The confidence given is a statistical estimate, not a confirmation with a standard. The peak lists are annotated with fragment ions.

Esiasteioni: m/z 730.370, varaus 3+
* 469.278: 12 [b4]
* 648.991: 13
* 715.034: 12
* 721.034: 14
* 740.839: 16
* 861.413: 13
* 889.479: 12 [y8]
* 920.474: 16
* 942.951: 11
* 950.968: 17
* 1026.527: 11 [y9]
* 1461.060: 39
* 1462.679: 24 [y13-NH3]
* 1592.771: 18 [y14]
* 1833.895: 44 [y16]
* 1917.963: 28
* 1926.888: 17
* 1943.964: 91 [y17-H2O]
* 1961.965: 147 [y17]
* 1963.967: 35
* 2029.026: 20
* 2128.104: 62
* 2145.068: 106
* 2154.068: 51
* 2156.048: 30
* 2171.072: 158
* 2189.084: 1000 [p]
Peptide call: VQQLQISVDQHGDNLKNTK plus an aluminium ion in place of three protons (+23.958 Da), site not determined
Chance of being right: 40%
Observed mass: 2188.088 Da

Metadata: Source organism: Homo sapiens. Conditions of this sample: material: esophageal biopsy. Enzyme used for proteolysis: trypsin. Instrument = timsTOF Pro 2.